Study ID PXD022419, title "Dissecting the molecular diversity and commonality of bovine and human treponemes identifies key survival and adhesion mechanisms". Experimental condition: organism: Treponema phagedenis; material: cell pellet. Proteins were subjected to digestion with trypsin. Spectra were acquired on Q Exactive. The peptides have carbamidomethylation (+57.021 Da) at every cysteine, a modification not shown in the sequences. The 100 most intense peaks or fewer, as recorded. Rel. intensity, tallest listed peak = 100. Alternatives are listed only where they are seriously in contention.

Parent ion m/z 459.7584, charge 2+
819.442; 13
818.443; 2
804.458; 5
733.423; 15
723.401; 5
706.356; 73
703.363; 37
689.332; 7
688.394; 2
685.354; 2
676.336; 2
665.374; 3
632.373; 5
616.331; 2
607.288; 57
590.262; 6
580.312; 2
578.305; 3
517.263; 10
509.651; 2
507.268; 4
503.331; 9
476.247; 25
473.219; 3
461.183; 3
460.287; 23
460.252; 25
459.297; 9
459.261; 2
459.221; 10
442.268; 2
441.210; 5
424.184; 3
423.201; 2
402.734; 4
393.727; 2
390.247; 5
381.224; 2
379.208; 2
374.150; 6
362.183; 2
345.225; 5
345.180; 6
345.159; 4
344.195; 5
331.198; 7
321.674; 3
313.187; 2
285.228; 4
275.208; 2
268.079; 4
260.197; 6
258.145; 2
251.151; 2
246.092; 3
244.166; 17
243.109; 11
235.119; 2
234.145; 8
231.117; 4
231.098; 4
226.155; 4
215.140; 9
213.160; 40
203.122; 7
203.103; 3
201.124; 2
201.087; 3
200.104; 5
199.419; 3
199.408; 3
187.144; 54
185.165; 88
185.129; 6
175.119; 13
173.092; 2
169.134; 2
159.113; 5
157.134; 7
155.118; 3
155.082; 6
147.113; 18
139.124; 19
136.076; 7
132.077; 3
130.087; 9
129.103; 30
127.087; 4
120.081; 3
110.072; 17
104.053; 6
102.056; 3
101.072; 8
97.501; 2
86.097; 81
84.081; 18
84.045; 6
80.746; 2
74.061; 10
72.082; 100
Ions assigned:
y(1) +K 147.113
y(2) +S 234.145
y(4) +NQ 476.247
y(5) +M 607.288
y(6) +V 706.356
y(7) +L 819.442
b(2) +VL 213.160
y(1)-H2O 129.103
y(1)-NH3 130.087
y(3)-H2O 344.195
y(3)-NH3 345.180
y(5)-NH3 590.262
y(6)-NH3 689.332
a(2) 185.165
int VM-CO 203.122
int VM 231.117
int NQ 243.109
int MN 246.092
int VMN 345.159
int MNQ 374.150
int MNQS 461.183
int VMNQ 473.219
immonium V 72.082
immonium Q-NH3 84.045
immonium K-NH3 84.081
immonium L/I 86.097
immonium Q 101.072
immonium M 104.053
Suggested sequence: VLVMNQSK, very strong
Monoisotopic mass: 917.5004 Da
Precursor error: +2.0 ppm
Cleavages seen: 6 of 7
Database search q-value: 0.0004
Measured neutral mass: 917.502 Da
Order not shown by the fragments: N5-Q6
Another precursor seems to contribute: TLSVGESPK/2 at m/z 459.25, with b(2) 215.140, y(2) 244.166, y(3) 331.198, y(5) 517.263, y(6) 616.331, y(7) 703.363